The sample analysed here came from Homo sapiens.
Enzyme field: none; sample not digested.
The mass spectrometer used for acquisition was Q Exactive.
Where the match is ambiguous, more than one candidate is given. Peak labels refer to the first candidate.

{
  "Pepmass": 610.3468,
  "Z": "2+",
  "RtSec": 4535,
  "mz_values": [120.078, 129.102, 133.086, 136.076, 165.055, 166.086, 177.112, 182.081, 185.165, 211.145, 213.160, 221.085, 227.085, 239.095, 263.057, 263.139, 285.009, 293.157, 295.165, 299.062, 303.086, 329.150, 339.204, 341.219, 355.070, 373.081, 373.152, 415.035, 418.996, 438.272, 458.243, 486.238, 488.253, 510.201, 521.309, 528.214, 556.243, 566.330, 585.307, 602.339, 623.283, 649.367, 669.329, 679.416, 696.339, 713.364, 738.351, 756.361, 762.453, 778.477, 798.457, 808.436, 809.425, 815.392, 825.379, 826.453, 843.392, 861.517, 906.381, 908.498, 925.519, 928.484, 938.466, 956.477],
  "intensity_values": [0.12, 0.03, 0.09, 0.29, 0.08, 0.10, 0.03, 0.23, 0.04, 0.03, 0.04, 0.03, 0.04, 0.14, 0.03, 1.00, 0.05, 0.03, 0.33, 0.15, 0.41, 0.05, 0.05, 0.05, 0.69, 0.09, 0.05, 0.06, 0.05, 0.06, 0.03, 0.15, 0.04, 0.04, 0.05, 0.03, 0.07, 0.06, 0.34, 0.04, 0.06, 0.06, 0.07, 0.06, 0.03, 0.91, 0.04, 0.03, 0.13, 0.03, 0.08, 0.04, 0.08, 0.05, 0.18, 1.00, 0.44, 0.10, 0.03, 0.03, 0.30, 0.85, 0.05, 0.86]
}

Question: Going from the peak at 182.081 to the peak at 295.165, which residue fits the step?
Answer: The residue matching the gap of 113.084 is leucine or isoleucine (L/I), residue mass 113.084.

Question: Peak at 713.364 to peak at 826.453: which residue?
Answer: That is a gap of 113.089, so it matches leucine or isoleucine (L/I) (residue mass 113.084).

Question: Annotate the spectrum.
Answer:
182.081,y1
295.165,y2
373.152,b3
486.238,b4
585.307,b5
713.364,b6
826.453,b7
925.519,b8
227.085,b2-H2O
521.309,b5-CH4SO
649.367,b6-CH4SO
696.339,b6-NH3
762.453,b7-CH4SO
808.436,b7-H2O
809.425,b7-NH3
861.517,b8-CH4SO
908.498,b8-NH3
458.243,a4
798.457,a7
339.204,int. PQL
341.219,int. QLV
438.272,int. PQLV
566.330,int. PQLVQ
679.416,int. PQLVQL
136.076,imm(Y)

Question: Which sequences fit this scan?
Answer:
- M[Oxidation]PQLVQLVLY	high